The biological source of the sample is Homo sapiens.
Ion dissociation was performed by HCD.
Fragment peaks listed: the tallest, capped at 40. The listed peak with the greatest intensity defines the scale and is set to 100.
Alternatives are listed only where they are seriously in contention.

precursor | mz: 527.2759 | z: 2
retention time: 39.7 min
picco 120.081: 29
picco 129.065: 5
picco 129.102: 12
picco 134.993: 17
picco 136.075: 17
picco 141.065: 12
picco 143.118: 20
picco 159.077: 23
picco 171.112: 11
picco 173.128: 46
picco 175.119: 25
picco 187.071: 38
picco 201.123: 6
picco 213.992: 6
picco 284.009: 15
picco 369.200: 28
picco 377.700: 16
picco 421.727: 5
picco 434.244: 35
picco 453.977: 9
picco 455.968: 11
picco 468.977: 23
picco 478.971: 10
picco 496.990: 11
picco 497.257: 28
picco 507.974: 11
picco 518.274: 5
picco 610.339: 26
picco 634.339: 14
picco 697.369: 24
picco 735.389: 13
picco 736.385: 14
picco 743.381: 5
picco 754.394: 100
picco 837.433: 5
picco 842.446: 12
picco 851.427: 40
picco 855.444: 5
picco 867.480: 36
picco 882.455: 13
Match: GELGSLQGHR, probability 0.99
Modified residues: none
Formula: C43H72N16O15
Calculated monoisotopic mass: 1052.5363 Da
Error: +0.9 ppm
Source protein: Protein mab-21-like 4 (MAB21L4, Q08AI8)
Location: 259-268
Precursor neutral mass: 1052.537 Da
Order not fixed by the main ion series: G1-E2, G8-H9
Peak identities: 143.118 = internal-LG-CO | 159.077 = a2 | 171.112 = internal-LG | 173.128 = internal-SL-CO | 175.119 = y1 | 187.071 = b2 | 201.123 = internal-SL | 369.200 = y3 | 377.700 = y7 2+ | 434.244 = y8 2+ | 497.257 = y4 | 518.274 = precursor-H2O 2+ | 610.339 = y5 | 697.369 = y6 | 736.385 = y7-H2O | 754.394 = y7 | 867.480 = y8